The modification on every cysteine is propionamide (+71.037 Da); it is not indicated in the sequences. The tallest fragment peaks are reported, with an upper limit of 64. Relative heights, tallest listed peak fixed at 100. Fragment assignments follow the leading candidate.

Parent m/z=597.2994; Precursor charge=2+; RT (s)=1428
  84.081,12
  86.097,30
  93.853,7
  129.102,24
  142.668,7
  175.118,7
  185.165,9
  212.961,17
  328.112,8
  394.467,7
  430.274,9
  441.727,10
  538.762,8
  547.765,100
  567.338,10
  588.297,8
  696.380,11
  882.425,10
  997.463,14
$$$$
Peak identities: 175.118 (y(1)); 430.274 (y(4)); 567.338 (y(5)); 696.380 (y(6)); 882.425 (y(8)); 441.727 (y(8)^2); 997.463 (y(9)); 547.765 (y(10)^2); 538.762 (y(10)-H2O^2); 588.297 (prec-H2O^2); 328.112 (int(PDD)); 86.097 (L/I immonium)
Likeliest peptide: VPDDAEHLAAR [firm, 99%]
Modifications: none
Monoisotopic mass: 1192.5836 Da
Error: +0.5 ppm
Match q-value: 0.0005
Protein match: Lambda-crystallin homolog (CRYL1, Q8SPX7)
Position in protein: 291-301

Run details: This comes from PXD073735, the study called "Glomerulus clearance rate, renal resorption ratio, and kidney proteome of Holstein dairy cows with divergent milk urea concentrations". The sample is from Bos taurus. The sample: strain: German Holstein; material: kidney cortex and medulla; medium: total mixed ration, 15% crude protein. Digestion enzyme: trypsin. These spectra were measured on Q Exactive HF.